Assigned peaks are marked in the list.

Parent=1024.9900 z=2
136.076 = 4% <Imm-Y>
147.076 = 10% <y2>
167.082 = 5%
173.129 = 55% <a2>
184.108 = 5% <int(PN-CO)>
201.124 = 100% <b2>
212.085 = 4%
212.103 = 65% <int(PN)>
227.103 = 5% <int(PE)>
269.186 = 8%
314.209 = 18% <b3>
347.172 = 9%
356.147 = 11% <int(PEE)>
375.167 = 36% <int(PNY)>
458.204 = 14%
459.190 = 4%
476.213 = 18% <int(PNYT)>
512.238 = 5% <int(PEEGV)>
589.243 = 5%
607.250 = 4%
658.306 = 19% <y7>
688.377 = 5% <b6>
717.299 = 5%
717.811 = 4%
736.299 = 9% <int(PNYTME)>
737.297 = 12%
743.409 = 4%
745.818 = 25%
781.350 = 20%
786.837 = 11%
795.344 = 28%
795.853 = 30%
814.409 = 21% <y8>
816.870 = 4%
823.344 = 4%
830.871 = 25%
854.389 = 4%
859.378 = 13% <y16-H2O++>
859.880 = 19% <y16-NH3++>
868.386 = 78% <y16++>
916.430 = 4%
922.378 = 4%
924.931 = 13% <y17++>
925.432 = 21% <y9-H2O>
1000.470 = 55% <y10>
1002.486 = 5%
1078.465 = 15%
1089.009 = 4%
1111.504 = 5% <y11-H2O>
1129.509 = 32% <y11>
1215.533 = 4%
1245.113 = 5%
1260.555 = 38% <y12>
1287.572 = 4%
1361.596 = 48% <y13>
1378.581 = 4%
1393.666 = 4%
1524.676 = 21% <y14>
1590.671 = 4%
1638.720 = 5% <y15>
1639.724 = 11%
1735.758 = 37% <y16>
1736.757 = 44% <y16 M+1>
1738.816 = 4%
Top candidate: SLLPNYTMEGERPEEGVAG
Est. probability: 99%
Mods: none
Formula: C87H137N23O32S
Monoisotopic mass: 2047.9521 Da
Error: +6.5 ppm
Share of listed intensity explained: 73%
Backbone bonds with an ion: 11 of 18
Source protein: Ribosome quality control complex subunit TCF25 (TCF25, Q9BQ70)
Protein positions: 616-634
Measured neutral mass: 2047.965 Da
Order taken from the database: S1-L2, G10-E11, P13-V17, A18-G19

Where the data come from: The specimen is from Homo sapiens. The data were collected using HCD fragmentation.